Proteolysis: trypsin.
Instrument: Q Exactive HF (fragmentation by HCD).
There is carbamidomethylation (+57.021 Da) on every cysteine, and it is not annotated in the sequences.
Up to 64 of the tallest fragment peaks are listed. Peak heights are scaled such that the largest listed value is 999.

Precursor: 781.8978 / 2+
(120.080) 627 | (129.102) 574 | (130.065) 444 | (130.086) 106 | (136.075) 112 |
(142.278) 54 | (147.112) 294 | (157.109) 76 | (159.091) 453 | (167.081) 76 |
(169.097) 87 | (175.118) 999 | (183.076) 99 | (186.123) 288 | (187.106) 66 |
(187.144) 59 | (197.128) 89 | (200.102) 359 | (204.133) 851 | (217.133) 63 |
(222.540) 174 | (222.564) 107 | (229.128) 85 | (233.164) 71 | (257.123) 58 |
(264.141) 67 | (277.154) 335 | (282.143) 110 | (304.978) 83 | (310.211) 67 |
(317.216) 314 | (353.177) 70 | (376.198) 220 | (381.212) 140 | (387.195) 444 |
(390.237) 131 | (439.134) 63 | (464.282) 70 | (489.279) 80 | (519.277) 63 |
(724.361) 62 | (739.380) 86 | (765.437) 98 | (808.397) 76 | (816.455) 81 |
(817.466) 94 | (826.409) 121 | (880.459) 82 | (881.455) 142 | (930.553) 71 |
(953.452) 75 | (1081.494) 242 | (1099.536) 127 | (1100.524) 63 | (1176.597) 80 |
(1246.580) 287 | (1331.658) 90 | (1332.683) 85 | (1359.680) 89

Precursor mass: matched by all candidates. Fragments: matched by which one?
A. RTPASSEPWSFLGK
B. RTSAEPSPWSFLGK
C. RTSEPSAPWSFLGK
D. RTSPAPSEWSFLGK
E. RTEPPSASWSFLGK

Answer: E

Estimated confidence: 99%
Peak labels:
m/z 120.08: imm F
m/z 129.10: y1-H2O
m/z 130.09: y1-NH3
m/z 147.11: y1
m/z 159.09: imm W
m/z 186.12: y2-H2O
m/z 187.11: y2-NH3
m/z 204.13: y2
m/z 282.14: internal-PPS
m/z 317.22: y3
m/z 387.20: b3
m/z 464.28: y4
m/z 739.38: b7
m/z 808.40: b8-H2O
m/z 826.41: b8
m/z 1081.49: b10-H2O
m/z 1099.54: b10
m/z 1176.60: y11
m/z 1246.58: b11
m/z 1359.68: b12